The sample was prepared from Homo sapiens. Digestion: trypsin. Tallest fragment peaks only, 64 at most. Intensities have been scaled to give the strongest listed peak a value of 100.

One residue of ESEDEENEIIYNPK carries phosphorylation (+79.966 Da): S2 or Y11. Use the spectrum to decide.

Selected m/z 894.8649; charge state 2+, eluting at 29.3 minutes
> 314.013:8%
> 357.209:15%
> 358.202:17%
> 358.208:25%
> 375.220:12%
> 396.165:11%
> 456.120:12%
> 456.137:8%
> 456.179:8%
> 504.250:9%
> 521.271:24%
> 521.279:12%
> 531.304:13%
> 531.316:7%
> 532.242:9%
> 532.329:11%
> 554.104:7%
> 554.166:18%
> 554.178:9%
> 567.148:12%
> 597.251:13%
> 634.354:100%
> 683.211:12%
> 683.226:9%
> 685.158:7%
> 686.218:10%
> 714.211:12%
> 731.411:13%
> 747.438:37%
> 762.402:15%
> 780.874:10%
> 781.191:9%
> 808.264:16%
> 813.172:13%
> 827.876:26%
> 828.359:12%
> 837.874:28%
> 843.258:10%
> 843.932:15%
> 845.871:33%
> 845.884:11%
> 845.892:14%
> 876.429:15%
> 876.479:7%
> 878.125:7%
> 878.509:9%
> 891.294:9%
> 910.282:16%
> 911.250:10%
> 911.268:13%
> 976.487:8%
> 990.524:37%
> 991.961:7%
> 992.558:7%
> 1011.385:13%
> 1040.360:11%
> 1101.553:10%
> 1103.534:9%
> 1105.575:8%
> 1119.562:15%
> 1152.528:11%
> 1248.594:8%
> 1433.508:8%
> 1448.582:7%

Evidence: y5 at 634.354, y6 at 747.438 and y8 at 990.524. Fits S2. Does not fit Y11. Modified at S2: ES(+79.97)EDEENEIIYNPK.

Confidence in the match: 99%
Identified fragments:
358.21: y3
504.25: y4-NH3
521.27: y4
634.35: y5
747.44: y6
781.19: b6-H2O
845.87: parent-H3PO4++
876.48: y7
990.52: y8
1101.55: y9-H2O
1119.56: y9
1248.59: y10